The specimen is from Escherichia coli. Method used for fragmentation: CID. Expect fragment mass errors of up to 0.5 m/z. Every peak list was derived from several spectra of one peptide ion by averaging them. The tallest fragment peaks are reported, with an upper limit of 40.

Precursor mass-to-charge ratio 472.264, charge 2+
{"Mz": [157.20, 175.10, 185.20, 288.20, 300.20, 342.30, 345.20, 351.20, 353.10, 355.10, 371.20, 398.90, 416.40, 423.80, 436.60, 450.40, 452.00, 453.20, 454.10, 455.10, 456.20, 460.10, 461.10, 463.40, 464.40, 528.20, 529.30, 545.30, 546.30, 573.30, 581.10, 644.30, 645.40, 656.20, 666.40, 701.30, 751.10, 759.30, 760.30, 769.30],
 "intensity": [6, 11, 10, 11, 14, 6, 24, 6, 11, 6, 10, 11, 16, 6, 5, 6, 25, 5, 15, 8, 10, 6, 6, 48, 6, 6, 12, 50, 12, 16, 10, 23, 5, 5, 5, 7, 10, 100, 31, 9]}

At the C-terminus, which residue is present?
Arginine, written R.

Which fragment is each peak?
y1 +R 175.10, y2 +I 288.20, y3 +Q 416.40, y4 +E 545.30, y5 +V 644.30, y6 +D 759.30, b2 +AL 185.20, b3 +D 300.20, b6 +VEQ 656.20, b7 +I 769.30, a4 or y6-H2O^2+ 371.20, parent-H2O^2+ 463.40, y4 iso1 546.30, y5 iso1 645.40, y6 iso1 760.30

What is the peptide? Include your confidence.
ALDVEQIR (prob. 0.99)

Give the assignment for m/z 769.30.
The ion b7 accounts for m/z 769.30: the first 7 residues (ALDVEQI), charge 1+.